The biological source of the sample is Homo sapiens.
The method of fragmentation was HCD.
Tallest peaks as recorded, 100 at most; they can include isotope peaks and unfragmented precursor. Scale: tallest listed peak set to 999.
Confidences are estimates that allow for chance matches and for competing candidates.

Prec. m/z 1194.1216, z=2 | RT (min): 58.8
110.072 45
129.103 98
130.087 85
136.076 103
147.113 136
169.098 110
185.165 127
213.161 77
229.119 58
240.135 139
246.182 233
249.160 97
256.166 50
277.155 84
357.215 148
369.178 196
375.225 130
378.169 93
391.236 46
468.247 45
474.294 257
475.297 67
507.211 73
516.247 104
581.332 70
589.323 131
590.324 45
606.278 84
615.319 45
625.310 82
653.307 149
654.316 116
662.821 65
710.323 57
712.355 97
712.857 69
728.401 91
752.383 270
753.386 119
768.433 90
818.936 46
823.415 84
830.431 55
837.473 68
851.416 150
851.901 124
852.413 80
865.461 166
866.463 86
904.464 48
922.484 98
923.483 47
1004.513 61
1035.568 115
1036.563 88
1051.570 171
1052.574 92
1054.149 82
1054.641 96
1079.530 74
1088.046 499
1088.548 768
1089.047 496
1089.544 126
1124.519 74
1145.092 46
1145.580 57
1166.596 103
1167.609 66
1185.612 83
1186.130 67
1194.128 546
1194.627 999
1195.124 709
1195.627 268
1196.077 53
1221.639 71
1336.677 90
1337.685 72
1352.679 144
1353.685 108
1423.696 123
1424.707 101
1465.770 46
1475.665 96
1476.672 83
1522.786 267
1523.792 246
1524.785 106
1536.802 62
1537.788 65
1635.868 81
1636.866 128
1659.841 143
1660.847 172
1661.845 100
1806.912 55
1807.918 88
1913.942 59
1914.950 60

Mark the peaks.
147.113 [y1 +K], 246.182 [y2 +V], 375.225 [y3 +E], 474.294 [y4 +V], 589.323 [y5 +D], 752.383 [y6 +Y], 1051.570 [y9 +SLV], 1166.596 [y10 +D], 1352.679 [y11 +W], 1465.770 [y12 +L], 1522.786 [y13 +G], 1659.841 [y14 +H], 830.431 [y14^2], 1806.912 [y15 +F], 1088.046 [y19^2], 213.161 [b2 +VL], 581.332 [b6], 728.401 [b7 +F], 865.461 [b8 +H], 922.484 [b9 +G], 1035.568 [b10 +L], 1221.639 [b11 +W], 1336.677 [b12 +D], 1423.696 [b13 +S], 712.355 [b13^2], 1536.802 [b14 +L], 1635.868 [b15 +V], 1913.942 [b17 +YD], 129.103 [y1-18], 130.087 [y1-17], 357.215 [y3-18], 1079.530 [y19-17^2], 904.464 [b9-18], 185.165 [a2], 1185.612 [precursor-17^2], 1194.128 [precursor^2], 169.098 [internal PA], 229.119 [internal VE], 240.135 [internal PAA], 369.178 [internal PAAE], 378.169 [internal VYD], 507.211 [internal YDVE], 516.247 [internal PAAEF], 653.307 [internal PAAEFH], 110.072 [imm H], 136.076 [imm Y], 475.297 [y4 13C], 590.324 [y5 13C], 654.316 [internal PAAEFH 13C], 712.857 [b13^2 13C], 753.386 [y6 13C], 866.463 [b8 13C], 923.483 [b9 13C], 1036.563 [b10 13C], 1052.574 [y9 13C], 1088.548 [y19^2 13C], 1089.047 [y19^2 13C2], 1089.544 [y19^2 13C3], 1194.627 [precursor^2 13C], 1195.124 [precursor^2 13C2], 1195.627 [precursor^2 13C3], 1337.685 [b12 13C], 1353.685 [y11 13C], 1424.707 [b13 13C], 1523.792 [y13 13C], 1524.785 [y13 13C2], 1636.866 [b15 13C], 1660.847 [y14 13C], 1661.845 [y14 13C2], 1807.918 [y15 13C], 1914.950 [b17 13C]

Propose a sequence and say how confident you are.
VLPAAEFHGLWDSLVYDVEVK
Confidence: 0.99

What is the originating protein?
Pachytene checkpoint protein 2 homolog (TRIP13, Q15645), residues 126 to 146.

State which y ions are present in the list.
y1, y2, y3, y4, y5, y6, y9, y10, y11, y12, y13, y14, y15 and y19.

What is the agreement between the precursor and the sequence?
Theoretical m/z 1194.1177; mass error +3.2 ppm.